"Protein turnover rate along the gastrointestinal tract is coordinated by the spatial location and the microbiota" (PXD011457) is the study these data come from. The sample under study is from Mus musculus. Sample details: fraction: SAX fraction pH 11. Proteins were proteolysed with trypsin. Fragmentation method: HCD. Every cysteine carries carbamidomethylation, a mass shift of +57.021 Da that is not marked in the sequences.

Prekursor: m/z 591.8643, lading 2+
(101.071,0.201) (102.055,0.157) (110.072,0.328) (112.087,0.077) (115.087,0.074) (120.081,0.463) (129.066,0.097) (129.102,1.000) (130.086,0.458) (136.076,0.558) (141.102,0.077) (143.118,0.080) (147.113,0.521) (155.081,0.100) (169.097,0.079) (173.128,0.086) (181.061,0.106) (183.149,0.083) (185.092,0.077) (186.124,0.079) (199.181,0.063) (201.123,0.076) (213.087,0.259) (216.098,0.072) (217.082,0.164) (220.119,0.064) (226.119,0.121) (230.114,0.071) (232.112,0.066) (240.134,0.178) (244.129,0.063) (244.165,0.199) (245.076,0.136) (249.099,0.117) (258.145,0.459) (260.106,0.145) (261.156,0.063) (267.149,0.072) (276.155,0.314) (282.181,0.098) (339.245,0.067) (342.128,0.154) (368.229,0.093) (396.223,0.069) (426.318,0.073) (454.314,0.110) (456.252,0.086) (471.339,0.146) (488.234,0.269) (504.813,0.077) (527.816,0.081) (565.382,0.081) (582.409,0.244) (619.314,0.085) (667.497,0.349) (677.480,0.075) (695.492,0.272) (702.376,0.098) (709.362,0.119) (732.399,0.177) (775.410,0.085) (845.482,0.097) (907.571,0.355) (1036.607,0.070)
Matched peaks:
ion	m/z
y1	147.11
y2	276.16
y4	488.23
b4	454.31
b5	582.41
b6	695.49
b8	907.57
b9	1036.61
y1-H2O	129.10
y1-NH3	130.09
y2-H2O	258.15
y9-H2O++	504.81
b5-NH3	565.38
b6-H2O	677.48
b6-H2O++	339.25
a4	426.32
a6	667.50
PDE internal	342.13
immonium E	102.06
immonium R-NH3	112.09
Assignment: RLAIKLPDEK, firm
Modifications: none
Molecular formula: C53H95N15O15
Calculated mass: 1181.7132 Da
Explained intensity: 48%
From protein: ATP-dependent 6-phosphofructokinase, platelet type (Pfkp, Q9WUA3)
Location: 395-404
Taxon: Mus musculus
Order not fixed by the main ion series: R1-I4, P7-D8